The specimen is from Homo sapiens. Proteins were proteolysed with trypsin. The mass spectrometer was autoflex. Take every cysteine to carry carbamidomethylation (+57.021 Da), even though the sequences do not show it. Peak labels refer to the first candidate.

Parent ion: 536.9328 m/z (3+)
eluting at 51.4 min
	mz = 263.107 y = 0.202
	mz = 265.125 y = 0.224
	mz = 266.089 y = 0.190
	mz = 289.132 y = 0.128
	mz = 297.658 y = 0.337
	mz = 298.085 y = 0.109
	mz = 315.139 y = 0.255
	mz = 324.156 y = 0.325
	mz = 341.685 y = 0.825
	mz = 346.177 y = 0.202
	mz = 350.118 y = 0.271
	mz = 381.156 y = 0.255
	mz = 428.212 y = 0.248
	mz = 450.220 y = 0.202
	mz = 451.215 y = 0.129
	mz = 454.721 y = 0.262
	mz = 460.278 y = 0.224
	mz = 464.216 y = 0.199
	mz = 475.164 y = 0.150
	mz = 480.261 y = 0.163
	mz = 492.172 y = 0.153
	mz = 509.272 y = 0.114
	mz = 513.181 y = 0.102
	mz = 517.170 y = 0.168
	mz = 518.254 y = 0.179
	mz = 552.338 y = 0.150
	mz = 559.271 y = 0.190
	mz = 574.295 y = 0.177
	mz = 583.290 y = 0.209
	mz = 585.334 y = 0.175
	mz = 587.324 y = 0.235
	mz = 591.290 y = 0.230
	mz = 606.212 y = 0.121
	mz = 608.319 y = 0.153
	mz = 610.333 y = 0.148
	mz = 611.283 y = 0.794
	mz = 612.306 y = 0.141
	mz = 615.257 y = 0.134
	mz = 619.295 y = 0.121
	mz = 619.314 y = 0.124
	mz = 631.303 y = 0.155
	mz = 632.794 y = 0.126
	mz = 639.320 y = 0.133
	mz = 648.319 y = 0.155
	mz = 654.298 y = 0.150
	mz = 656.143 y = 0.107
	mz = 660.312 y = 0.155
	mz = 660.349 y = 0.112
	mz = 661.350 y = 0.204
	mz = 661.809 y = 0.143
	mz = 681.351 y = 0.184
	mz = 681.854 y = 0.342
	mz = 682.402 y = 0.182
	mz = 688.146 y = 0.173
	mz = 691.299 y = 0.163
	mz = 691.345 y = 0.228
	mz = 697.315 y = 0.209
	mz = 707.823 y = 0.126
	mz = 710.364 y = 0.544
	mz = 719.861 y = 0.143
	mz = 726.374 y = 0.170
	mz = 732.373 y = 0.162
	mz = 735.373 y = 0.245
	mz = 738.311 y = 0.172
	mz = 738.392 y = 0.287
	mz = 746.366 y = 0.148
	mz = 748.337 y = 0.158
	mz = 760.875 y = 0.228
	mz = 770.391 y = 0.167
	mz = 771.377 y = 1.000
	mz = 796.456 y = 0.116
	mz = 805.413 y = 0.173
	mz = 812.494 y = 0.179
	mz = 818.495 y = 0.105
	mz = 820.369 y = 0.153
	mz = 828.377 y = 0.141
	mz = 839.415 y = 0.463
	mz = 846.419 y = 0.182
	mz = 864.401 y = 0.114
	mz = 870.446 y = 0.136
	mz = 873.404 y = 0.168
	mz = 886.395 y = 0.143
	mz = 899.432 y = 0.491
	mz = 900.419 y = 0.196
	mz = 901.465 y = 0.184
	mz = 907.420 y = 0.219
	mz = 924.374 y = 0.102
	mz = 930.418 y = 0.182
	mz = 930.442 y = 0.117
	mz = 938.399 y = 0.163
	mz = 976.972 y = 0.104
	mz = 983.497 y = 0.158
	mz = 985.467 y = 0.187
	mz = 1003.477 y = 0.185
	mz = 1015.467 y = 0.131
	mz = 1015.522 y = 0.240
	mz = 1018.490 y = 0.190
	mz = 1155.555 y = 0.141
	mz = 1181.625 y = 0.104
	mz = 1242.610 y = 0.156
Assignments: 480.261 [y(3)] | 608.319 [y(4)] | 771.377 [y(5)] | 899.432 [y(6)] | 450.220 [y(6) 2+] | 1242.610 [y(9)] | 464.216 [b(5)] | 611.283 [b(6)] | 710.364 [b(7)] | 591.290 [y(4)-NH3] | 760.875 [y(12)-NH3 2+] | 583.290 [a(6)]
Proposed sequence: ATGHPFVQYQWFK
ID confidence: high, 99%
Lower-ranked matches: none in contention
Modified residues: none | Theoretical neutral mass: 1607.7885 Da | Precursor error: -7.4 ppm | Backbone bonds with an ion: 7 of 12 | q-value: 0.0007 | Source protein: Mucosa-associated lymphoid tissue lymphoma translocation protein 1 (MALT1, Q9UDY8) | Position in protein: 150-162 | Residues whose order the peaks leave open: A1-H4, W11-K13